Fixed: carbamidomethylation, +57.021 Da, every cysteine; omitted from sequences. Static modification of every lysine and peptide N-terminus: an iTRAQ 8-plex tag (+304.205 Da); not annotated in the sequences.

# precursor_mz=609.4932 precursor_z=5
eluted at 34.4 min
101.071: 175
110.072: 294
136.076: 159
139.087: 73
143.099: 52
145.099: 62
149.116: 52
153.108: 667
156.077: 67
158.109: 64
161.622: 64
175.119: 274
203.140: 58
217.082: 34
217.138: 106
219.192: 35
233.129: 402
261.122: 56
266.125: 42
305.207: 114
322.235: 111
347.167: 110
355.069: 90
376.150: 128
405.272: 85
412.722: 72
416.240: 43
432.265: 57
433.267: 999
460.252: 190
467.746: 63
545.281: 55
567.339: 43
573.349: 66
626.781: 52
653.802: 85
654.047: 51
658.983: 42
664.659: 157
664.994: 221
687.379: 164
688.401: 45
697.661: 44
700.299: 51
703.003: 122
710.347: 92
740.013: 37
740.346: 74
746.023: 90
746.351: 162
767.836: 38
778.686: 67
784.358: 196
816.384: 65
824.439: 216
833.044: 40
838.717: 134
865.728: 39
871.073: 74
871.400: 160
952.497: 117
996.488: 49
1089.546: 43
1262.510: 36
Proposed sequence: QPYDEN[Deamidated]GFRPDGCLHQHNILGDR (0.85); else QPYDENGFRPDGCLHQHNILGDR via the M+1 peak (0.05)
Deamidation and a 13C precursor both add about 1 Da.
Modifications: deamidation on N6
Molecular formula: C123[13C]7H195N40[15N]O42S
Calculated mass: 3042.4309 Da
Intensity explained: 67%
Cleavages seen: 15 of 22
Precursor neutral mass: 3042.430 Da
Residues whose order the peaks leave open: G7-R9, P10-D11, G12-L14, N18-I19, G21-D22
Fragment ions under the best match:
101.071 imm(Q)
110.072 imm(H)
136.076 imm(Y)
175.119 y1
233.129 internal PY-CO
261.122 internal PY
266.125 internal HQ
347.167 y3
376.150 internal PYD
405.272 a1
412.722 y7^2+
433.267 b1
460.252 y4
467.746 y8-H2O^2+
545.281 y9^2+
664.659 y17^3+
664.994 y17^3+ isotope
687.379 y6
703.003 y18^3+
710.347 y12^2+
746.023 y19^3+
746.351 y19^3+ isotope
784.358 y20^3+
816.384 y14^2+
824.439 y7
838.717 y21^3+
871.073 y22^3+
871.400 y22^3+ isotope
952.497 y8
996.488 y17^2+
1089.546 y9

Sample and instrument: Sample source (organism): Penaeus vannamei. Sample conditions: material: hepatopancreas; treatment: white spot syndrome virus infection; time: 12 h post infection. Enzyme: trypsin. The data come from Q Exactive HF.